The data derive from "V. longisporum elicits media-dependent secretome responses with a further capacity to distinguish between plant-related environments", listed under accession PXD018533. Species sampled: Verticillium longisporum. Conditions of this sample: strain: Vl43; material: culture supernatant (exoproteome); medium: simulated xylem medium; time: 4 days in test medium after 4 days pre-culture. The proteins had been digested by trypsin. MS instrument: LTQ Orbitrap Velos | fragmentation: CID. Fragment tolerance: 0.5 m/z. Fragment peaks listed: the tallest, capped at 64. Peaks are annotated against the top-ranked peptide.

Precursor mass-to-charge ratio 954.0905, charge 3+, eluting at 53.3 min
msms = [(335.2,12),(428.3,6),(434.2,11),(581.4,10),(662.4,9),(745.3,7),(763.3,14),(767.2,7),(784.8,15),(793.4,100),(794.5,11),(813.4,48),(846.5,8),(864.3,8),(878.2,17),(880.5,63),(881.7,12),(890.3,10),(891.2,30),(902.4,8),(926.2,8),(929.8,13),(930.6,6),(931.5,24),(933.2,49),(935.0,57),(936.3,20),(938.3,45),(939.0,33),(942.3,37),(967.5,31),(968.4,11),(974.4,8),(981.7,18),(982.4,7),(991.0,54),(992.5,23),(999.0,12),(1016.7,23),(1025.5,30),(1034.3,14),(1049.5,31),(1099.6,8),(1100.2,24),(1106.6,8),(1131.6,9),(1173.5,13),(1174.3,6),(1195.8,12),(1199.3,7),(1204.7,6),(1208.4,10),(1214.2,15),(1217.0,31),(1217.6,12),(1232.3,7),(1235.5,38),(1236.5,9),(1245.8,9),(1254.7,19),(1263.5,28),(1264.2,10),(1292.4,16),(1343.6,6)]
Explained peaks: 335.2: y2, 428.3: b4, 434.2: y3, 581.4: y4, 662.4: b6, 745.3: b7-H2O, 763.3: b7, 784.8: y13^2+, 793.4: y6, 794.5: y6 isotope, 813.4: y14^2+, 846.5: b8-H2O, 864.3: b8, 878.2: y15^2+, 880.5: y7, 881.7: y7 isotope, 891.2: b16^2+, 935.0: y16^2+, 938.3: b17-H2O^2+, 967.5: y8, 968.4: y8 isotope, 974.4: b9-H2O, 991.0: b18^2+, 992.5: b9, 999.0: y17^2+, 1025.5: b19-H2O^2+, 1034.3: b19^2+, 1049.5: y18^2+, 1100.2: y19^2+, 1106.6: b10, 1131.6: b21-H2O^2+, 1173.5: y20^2+, 1214.2: b22^2+, 1217.0: y21^2+, 1235.5: b11, 1236.5: b11 isotope, 1254.7: b23-H2O^2+, 1263.5: b23^2+, 1292.4: b12, 1343.6: b24^2+
First choice: AIGWSFTTQNEGPEM(+15.99)DISSPDFVC(+57.02)R
Est. probability: 0.95
Molecular formula: C123H182N32O43S2
Precursor error: +0.6 ppm
Intensity explained: 72%
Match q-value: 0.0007
Observed mass: 2859.250 Da
Order not shown by the fragments: A1-W4, P13-D16, P20-D21